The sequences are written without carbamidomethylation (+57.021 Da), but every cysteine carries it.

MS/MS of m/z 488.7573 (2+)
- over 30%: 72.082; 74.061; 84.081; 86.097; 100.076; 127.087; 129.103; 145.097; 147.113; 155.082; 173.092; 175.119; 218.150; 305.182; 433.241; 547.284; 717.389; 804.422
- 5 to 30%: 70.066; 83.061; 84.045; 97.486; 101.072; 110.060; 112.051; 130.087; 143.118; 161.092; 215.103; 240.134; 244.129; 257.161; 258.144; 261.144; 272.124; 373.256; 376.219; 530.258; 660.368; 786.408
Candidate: ATSGINGAGTK
Confidence: secure, 99%
Elemental formula: C39H69N13O16
Monoisotopic mass: 975.4985 Da
Ions assigned: y1 = 147.113 | y3 = 305.182 | y4 = 376.219 | y5 = 433.241 | y6 = 547.284 | y7 = 660.368 | y8 = 717.389 | y9 = 804.422 | b2 = 173.092 | y1-18 = 129.103 | y1-17 = 130.087 | y6-17 = 530.258 | y9-18 = 786.408 | b2-18 = 155.082 | a2 = 145.097 | SGI-18 internal = 240.134 | SGI internal = 258.144 | imm T = 74.061 | imm K-17 = 84.081 | imm L/I = 86.097

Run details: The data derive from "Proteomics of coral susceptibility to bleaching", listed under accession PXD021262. The sample: organism: Montipora capitata; material: coral tissue and skeletal matrix. The digesting enzyme was trypsin. Run on Q Exactive, fragmented with HCD.